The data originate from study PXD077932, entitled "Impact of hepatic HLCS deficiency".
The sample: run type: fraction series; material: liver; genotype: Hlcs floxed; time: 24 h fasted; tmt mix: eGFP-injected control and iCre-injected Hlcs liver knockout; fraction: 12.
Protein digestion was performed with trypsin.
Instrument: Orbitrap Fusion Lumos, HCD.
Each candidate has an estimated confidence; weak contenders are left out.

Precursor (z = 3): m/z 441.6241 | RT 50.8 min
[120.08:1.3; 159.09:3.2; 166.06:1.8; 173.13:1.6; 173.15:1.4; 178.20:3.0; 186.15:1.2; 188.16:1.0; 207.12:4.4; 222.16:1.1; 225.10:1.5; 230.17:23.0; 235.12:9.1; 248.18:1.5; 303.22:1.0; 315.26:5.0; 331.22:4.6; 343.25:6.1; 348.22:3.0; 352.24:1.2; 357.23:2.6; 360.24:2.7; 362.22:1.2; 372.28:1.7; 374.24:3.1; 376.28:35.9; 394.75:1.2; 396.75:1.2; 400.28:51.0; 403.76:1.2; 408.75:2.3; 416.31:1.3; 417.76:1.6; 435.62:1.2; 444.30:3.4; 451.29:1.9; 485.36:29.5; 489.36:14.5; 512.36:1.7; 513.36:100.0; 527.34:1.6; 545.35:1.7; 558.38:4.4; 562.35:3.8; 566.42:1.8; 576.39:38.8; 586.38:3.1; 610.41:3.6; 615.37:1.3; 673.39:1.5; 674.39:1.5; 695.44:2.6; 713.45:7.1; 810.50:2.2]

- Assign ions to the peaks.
  376.28 y1 | 489.36 y2 | 576.39 y3 | 713.45 y4 | 357.23 y4^2 | 810.50 y5 | 343.25 b1 | 400.28 b2 | 513.36 b3 | 610.41 b4 | 374.24 b5^2 | 417.76 b6^2 | 558.38 y3-18 | 695.44 y4-18 | 348.22 y4-18^2 | 396.75 y5-18^2 | 408.75 b6-18^2 | 315.26 a1 | 372.28 a2 | 485.36 a3 | 435.62 precursor-18^3 | 207.12 int PH-28 | 225.10 int HS | 235.12 int PH | 230.17 tag ion

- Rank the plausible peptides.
  (tmt)-IGLPHSIK(tmt)
Chance of being right: 99%
Alternatives: none in contention

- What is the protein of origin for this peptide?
  RNA-binding protein 39 (Rbm39, Q8VH51), residues 112 to 119.

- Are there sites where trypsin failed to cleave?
  No missed sites.